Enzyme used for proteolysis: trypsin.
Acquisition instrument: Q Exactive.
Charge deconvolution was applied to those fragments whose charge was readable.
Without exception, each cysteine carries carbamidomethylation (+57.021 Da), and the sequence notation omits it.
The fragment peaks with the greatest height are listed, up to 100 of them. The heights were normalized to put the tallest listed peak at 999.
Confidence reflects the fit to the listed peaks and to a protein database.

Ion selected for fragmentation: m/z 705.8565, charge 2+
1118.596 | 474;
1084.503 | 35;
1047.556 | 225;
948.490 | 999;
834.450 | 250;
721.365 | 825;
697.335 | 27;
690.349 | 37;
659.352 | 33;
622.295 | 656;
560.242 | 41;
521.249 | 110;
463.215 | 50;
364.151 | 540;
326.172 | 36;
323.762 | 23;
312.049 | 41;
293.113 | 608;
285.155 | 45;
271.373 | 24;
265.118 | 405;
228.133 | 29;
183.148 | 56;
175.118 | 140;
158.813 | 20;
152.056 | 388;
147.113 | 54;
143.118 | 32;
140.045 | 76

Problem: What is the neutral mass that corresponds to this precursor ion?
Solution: By the relation M = (m/z − 1.00728) × 2, M is 1409.698 Da.

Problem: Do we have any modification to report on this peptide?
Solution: No, nothing to report.

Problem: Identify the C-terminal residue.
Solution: R, that is, arginine.

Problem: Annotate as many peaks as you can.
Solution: y1 at 175.118, internal NL at 228.133, a2 at 265.118, internal AVN at 285.155, b2 at 293.113, b3 at 364.151, b4 at 463.215, y5 at 521.249, y6 at 622.295, b6 at 690.349, parent-NH3^2+ at 697.335, y7 at 721.365, y8 at 834.450, y9 at 948.490, y10 at 1047.556, y11 at 1118.596

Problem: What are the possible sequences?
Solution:
1. YEAVNLVTGSMAR (near certain)

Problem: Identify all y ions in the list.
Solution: y1, y5, y6, y7, y8, y9, y10 and y11.

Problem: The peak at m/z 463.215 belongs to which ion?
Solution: m/z 463.215 is labelled b4, which refers to the first 4 residues (YEAV), charge 1+.

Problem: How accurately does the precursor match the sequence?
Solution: The calculated m/z comes out at 705.8559, for an error of +0.8 ppm.

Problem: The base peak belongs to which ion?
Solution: It is y9 at m/z 948.490: the last 9 residues (NLVTGSMAR), charge 1+.